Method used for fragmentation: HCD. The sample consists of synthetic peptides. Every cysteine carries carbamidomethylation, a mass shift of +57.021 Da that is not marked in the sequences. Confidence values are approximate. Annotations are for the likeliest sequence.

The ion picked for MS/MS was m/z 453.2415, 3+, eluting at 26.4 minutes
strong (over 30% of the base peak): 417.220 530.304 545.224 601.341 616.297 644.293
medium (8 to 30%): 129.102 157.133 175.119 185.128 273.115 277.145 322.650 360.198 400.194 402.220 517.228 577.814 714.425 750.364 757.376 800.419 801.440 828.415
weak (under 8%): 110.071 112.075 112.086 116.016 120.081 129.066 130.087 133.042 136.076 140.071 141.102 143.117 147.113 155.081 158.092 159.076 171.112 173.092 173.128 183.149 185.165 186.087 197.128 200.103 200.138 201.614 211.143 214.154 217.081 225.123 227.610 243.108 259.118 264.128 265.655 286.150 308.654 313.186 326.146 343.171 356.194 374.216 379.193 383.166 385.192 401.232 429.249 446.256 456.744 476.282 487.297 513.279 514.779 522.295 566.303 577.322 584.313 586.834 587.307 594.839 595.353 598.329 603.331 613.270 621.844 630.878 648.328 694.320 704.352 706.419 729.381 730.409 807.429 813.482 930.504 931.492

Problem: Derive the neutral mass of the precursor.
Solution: Subtract 1.00728 from the m/z and multiply the result by 3: 1356.703 Da.

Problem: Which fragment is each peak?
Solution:
112.086  immonium R-NH3
133.042  immonium C(cam)
143.117  internal-LG-CO
157.133  internal-LA-CO
158.092  y1-NH3+
171.112  internal-LG
175.119  y1+
185.128  internal-LA
186.087  internal-GQ
243.108  internal-GGQ
265.655  y5++
273.115  b6++
286.150  y2-NH3+
322.650  b7++
343.171  y3-NH3+
356.194  internal-LGGQ
360.198  y3+
379.193  b8++
385.192  b5+
400.194  y4-NH3+
417.220  y4+
513.279  y5-NH3+
517.228  a6+
530.304  y5+
545.224  b6+
584.313  y6-NH3+
601.341  y6+
616.297  a7+
644.293  b7+
714.425  y7+
729.381  a8+
757.376  b8+
800.419  a9+
828.415  b9+

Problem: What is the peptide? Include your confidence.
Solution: {"RGGGGCVLALGGQR": "99%"}

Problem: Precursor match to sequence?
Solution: Taking 453.2421 as the calculated m/z, the error equals -1.3 ppm.